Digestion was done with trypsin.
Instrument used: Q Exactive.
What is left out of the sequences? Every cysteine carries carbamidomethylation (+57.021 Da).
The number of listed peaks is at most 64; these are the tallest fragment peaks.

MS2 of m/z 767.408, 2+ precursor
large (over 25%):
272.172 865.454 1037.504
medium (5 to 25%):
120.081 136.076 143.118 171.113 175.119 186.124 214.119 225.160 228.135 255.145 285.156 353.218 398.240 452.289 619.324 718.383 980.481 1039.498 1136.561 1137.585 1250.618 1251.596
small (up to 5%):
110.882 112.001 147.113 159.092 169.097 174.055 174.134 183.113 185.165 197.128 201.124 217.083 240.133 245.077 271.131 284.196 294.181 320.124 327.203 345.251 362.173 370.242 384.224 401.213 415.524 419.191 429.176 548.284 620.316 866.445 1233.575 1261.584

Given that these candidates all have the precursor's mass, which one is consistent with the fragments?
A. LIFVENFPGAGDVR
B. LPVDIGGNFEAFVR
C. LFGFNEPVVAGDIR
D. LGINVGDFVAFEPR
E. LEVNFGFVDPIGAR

D.

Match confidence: 0.99
Fragment annotation: 120.081 is imm. F, 143.118 is a2, 171.113 is b2, 175.119 is y1, 186.124 is NV-CO internal, 214.119 is NV internal, 228.135 is IN internal, 255.145 is y2-NH3, 272.172 is y2, 284.196 is b3, 285.156 is GIN internal, 320.124 is GDF internal, 327.203 is INV internal, 362.173 is DFV internal, 370.242 is a4, 384.224 is GINV internal, 398.240 is b4, 401.213 is y3, 419.191 is VGDF internal, 548.284 is y4, 619.324 is y5, 718.383 is y6, 865.454 is y7, 980.481 is y8, 1037.504 is y9, 1136.561 is y10, 1233.575 is y11-NH3, 1250.618 is y11